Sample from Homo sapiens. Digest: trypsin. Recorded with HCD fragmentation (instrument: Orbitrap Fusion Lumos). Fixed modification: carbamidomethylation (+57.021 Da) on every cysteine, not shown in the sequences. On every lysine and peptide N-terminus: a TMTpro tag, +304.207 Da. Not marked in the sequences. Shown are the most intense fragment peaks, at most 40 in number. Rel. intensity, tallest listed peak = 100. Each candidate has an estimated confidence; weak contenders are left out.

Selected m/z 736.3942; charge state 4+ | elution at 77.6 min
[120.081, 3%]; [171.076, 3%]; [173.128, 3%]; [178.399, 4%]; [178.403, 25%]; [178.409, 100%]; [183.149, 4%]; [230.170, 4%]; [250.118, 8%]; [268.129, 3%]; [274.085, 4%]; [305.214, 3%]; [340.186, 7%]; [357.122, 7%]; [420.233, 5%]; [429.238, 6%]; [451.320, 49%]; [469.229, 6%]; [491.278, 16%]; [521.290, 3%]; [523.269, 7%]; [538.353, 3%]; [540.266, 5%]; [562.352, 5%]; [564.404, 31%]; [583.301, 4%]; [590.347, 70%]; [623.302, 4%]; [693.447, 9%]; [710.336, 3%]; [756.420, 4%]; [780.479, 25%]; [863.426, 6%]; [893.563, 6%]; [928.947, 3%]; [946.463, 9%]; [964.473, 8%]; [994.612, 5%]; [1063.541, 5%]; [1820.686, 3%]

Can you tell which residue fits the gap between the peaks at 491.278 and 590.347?
The peaks are 99.069 apart, matching valine (V) with residue mass 99.068.

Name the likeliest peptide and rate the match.
GEVP(+15.99)CTVTSASPLEEATLSELK
Conf.: 90%

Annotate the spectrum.
274.085 [internal P(+15.99)C]; 305.214 [cleaved tag]; 340.186 [internal PLE]; 451.320 [y(1)]; 469.229 [internal PLEE]; 491.278 [b(2)]; 540.266 [internal PLEEA]; 562.352 [a(3)]; 564.404 [y(2)]; 590.347 [b(3)]; 693.447 [y(3)]; 780.479 [y(4)]; 863.426 [b(5)]; 893.563 [y(5)]; 946.463 [b(6)-18]; 964.473 [b(6)]; 994.612 [y(6)]; 1063.541 [b(7)]

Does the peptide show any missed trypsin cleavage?
Zero.

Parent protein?
ATP synthase peripheral stalk subunit OSCP, mitochondrial (ATP5PO, P48047), residues 137 to 158.